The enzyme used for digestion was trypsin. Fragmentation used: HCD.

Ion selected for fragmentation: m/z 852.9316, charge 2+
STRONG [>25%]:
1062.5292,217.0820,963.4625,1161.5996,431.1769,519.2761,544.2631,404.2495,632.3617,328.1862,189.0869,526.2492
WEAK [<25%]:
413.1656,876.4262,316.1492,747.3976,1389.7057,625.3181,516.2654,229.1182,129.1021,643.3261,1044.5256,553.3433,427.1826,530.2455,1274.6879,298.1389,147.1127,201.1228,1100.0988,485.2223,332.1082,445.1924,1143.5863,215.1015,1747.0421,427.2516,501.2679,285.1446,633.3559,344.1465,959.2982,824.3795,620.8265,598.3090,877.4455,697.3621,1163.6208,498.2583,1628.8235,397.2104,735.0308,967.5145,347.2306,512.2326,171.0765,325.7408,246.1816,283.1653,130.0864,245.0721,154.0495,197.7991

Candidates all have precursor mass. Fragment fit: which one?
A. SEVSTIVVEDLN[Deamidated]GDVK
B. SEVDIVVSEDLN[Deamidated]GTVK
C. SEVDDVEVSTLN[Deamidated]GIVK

B = SEVDIVVSEDLN[Deamidated]GTVK.

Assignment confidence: 99%
Ions assigned: 129.1021 -> y1-H2O+, 130.0864 -> y1-NH3+, 147.1127 -> y1+, 189.0869 -> a2+, 201.1228 -> int. TV, 215.1015 -> int. VD, 217.0820 -> b2+, 229.1182 -> int. EV, 246.1816 -> y2+, 298.1389 -> b3-H2O+, 316.1492 -> b3+, 328.1862 -> int. VDI, 332.1082 -> int. SED, 344.1465 -> int. EVD, 347.2306 -> y3+, 404.2495 -> y4+, 413.1656 -> b4-H2O+, 427.2516 -> int. VDIV, 431.1769 -> b4+, 445.1924 -> int. SEDL, 501.2679 -> y5-H2O+, 516.2654 -> a5+, 519.2761 -> y5+, 526.2492 -> b5-H2O+, 544.2631 -> b5+, 625.3181 -> b6-H2O+, 632.3617 -> y6+, 643.3261 -> b6+, 747.3976 -> y7+, 876.4262 -> y8+, 963.4625 -> y9+, 1044.5256 -> y10-H2O+, 1062.5292 -> y10+, 1143.5863 -> y11-H2O+, 1161.5996 -> y11+, 1274.6879 -> y12+, 1389.7057 -> y13+